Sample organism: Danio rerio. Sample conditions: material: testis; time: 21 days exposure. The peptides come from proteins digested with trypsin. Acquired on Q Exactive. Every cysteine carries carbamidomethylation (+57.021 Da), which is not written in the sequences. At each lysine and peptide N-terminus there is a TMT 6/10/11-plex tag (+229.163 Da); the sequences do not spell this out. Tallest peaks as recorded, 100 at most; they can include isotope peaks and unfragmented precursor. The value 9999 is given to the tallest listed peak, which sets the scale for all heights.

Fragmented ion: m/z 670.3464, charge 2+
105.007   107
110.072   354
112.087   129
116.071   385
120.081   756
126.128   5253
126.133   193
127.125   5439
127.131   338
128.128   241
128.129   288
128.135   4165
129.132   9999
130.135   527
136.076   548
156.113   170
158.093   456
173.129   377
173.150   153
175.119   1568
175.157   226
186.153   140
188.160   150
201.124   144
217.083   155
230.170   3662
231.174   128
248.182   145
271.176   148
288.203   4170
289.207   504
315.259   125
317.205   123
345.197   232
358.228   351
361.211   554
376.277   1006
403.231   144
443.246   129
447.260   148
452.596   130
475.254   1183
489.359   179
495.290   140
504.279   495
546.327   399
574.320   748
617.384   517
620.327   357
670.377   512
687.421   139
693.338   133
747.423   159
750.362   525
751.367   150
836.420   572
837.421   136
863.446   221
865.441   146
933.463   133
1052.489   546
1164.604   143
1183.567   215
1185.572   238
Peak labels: [(175.119, "y1 +R"), (288.203, "y2 +L"), (403.231, "y3 +D"), (504.279, "y4 +T"), (865.441, "y7 +VFD"), (361.211, "b1 +M"), (475.254, "b2 +N"), (574.320, "b3 +V"), (836.420, "b5 +FD"), (1052.489, "b7 +TD"), (158.093, "y1-NH3"), (271.176, "y2-NH3"), (447.260, "a2"), (546.327, "a3"), (217.083, "internal-DT"), (112.087, "imm R-NH3"), (120.081, "imm F"), (230.170, "cleaved tag"), (126.128, "tag reporter"), (126.133, "tag reporter"), (127.125, "tag reporter"), (127.131, "tag reporter"), (128.128, "tag reporter"), (128.129, "tag reporter"), (128.135, "tag reporter"), (129.132, "tag reporter"), (130.135, "tag reporter"), (231.174, "cleaved tag iso1"), (289.207, "y2 iso1"), (837.421, "b5 iso1")]
Putative peptide: MNVFDTDLR
Confidence in the match: 99%
Not ruled out: none close
Mods: only the fixed ones
Molecular formula: C55[13C]4H95N14[15N]O18S
Calculated mass: 1338.6805 Da
Mass error: -1.7 ppm
Share of listed intensity explained: 83%
Taxon: Danio rerio
Order taken from the database: F4-D5